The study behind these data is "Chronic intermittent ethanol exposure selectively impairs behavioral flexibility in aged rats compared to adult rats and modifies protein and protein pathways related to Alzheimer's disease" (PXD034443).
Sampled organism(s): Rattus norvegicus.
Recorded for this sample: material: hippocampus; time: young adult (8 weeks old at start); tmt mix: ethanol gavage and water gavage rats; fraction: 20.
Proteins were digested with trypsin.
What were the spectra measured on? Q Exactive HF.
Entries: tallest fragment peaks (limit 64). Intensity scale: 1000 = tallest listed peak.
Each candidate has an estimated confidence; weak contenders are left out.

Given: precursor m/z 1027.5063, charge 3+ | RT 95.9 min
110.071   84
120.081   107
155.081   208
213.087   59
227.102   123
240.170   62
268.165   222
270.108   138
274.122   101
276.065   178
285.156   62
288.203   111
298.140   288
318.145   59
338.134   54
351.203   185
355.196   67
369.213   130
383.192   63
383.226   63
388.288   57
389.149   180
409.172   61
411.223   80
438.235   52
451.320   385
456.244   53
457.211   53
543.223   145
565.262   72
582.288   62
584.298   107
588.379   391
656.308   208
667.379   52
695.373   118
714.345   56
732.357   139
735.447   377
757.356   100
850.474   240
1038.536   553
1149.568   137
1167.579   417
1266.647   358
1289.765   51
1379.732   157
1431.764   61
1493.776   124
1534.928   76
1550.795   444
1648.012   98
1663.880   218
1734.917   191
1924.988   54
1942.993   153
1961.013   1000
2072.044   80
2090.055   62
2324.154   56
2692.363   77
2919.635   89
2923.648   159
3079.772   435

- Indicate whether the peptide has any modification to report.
  Yes, the peptide carries carbamidomethylation on C2 and a TMTpro tag on K25.

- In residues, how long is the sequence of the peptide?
  25 residues long.

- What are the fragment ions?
  451.320  y1 +K[TMTpro]
588.379  y2 +H
735.447  y3 +F
850.474  y4 +D
1038.536  y6 +GM
1167.579  y7 +E
584.298  y7++
1266.647  y8 +V
1379.732  y9 +L
1493.776  y10 +N
1550.795  y11 +G
1663.880  y12 +L
1734.917  y13 +A
1961.013  y15 +PE
2090.055  y16 +E
2324.154  y18 +SF
2692.363  y22
274.122  b2 +IC[Carbamidomethyl]
389.149  b3 +D
543.223  b5 +PG
656.308  b6 +L
757.356  b7 +T
1149.568  y7-H2O
1942.993  y15-H2O
2072.044  y16-H2O
155.081  int(PG)
213.087  int(DP)
227.102  int(EP)
268.165  int(PGL)
270.108  int(DPG)
276.065  int(C[Carbamidomethyl]D)
285.156  int(LGN)
298.140  int(PEA)
369.213  int(PGLT)
383.192  int(DPGL)
411.223  int(PEAL)
456.244  int(NLVE)
582.288  int(PEALGN)
110.071  imm(H)
120.081  imm(F)

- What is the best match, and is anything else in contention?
  IC[Carbamidomethyl]DPGLTSFEPEALGNLVEGMDFHK[TMTpro] (prob. 0.99)